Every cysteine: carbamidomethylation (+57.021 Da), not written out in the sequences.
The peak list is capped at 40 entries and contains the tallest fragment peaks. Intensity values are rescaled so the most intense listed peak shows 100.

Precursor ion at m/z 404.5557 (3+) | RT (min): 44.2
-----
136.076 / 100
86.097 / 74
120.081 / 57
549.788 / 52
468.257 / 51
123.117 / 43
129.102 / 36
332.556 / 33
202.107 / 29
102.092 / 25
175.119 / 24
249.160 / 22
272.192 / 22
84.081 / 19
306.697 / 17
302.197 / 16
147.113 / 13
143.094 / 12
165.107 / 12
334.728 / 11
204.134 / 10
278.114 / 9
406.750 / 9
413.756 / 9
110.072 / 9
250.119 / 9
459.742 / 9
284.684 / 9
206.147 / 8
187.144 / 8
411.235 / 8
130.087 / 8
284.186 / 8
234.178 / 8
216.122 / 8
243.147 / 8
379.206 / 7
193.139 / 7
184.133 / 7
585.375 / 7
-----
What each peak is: y1 at 175.119, y4^2 at 272.192, y6^2 at 411.235, y7^2 at 468.257, y8^2 at 549.788, y7-NH3^2 at 459.742, a2 at 249.160, int YN-CO at 250.119, int YN at 278.114, imm(L/I) at 86.097, imm(Y) at 136.076
Best match: LYNYDVLRR (99%)
PTMs: none; Elemental formula: C55H86N16O15; Calculated monoisotopic mass: 1210.6459 Da; Error: -0.5 ppm; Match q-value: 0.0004; Protein match: Prefoldin subunit 3 (Esi_0063_0108, D7G5B3); Position in protein: 183-191; Taxon: Ectocarpus siliculosus

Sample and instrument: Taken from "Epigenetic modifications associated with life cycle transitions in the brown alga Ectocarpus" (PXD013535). Material from Ectocarpus siliculosus was analysed. The digest was prepared with trypsin. MS/MS on Q Exactive HF-X, fragmentation by HCD.